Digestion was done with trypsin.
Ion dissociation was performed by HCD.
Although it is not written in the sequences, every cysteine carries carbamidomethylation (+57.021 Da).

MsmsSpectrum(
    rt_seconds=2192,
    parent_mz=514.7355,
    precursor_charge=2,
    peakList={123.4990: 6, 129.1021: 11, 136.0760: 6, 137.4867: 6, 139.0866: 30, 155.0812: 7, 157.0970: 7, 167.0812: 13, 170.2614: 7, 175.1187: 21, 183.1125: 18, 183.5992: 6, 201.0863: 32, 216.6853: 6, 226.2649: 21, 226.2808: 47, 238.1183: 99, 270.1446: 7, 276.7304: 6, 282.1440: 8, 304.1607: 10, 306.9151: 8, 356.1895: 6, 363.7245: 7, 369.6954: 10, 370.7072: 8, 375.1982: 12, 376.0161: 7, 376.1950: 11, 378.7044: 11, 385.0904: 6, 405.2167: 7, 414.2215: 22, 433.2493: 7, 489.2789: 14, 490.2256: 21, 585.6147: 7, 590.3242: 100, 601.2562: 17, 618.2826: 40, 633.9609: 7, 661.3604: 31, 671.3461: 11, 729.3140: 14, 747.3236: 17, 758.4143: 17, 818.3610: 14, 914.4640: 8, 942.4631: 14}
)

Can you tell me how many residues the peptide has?
The peptide has 9 residues.

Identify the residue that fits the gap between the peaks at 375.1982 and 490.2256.
A gap of 115.0274 fits aspartate (D), residue mass 115.0269.

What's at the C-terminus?
Arginine, written R.

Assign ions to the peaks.
y1 +R	175.1187
y2 +E	304.1607
y3 +A	375.1982
y4 +D	490.2256
y5 +Q	618.2826
y6 +E	747.3236
y7 +A	818.3610
b3 +(pyro)-QVA	282.1440
y5-NH3	601.2562
y6-H2O	729.3140
a2	183.1125

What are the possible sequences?
(pyro)-QVAEQDAER
Estimated probability: 0.99

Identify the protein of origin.
Prohibitin (CHLRE_12g519350v5, A8J633, Chlamydomonas reinhardtii), residues 195 to 203.